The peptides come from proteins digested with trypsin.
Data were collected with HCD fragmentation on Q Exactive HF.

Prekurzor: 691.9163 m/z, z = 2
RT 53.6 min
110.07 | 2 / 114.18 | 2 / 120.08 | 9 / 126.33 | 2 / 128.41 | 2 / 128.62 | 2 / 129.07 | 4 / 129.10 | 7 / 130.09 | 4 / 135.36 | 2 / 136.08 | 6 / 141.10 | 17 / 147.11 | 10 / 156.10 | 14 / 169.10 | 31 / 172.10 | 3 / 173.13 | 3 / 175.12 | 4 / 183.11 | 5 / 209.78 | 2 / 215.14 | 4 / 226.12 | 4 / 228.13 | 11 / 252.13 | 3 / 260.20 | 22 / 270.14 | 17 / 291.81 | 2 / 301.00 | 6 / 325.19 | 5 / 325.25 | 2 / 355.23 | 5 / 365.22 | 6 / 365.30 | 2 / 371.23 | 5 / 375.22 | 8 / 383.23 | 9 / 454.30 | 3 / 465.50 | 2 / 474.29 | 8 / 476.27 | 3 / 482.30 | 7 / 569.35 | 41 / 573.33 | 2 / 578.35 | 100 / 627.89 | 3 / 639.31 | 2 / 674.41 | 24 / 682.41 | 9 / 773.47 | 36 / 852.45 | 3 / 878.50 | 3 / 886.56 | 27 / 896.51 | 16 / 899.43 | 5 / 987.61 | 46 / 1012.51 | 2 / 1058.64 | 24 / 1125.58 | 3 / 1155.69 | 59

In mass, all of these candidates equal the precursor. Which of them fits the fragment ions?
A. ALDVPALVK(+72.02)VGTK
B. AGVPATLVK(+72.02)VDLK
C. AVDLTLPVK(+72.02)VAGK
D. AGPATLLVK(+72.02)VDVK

Answer: B

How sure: good
Matched peaks:
- y1, 147.11
- y2, 260.20
- y3, 375.22
- y4, 474.29
- y5, 674.41
- y6, 773.47
- y7, 886.56
- y8, 987.61
- y9, 1058.64
- y10, 1155.69
- y10(2+), 578.35
- y11(2+), 627.89
- b2, 129.07
- b3, 228.13
- b4, 325.19
- y1-H2O, 129.10
- y1-NH3, 130.09
- y10-H2O(2+), 569.35
- internal PA-CO, 141.10
- internal PA, 169.10
- internal TL, 215.14
- internal PAT-H2O, 252.13
- internal PAT, 270.14
- internal PATL, 383.23
- internal PATLV, 482.30
- internal PATLVK(+72.02), 682.41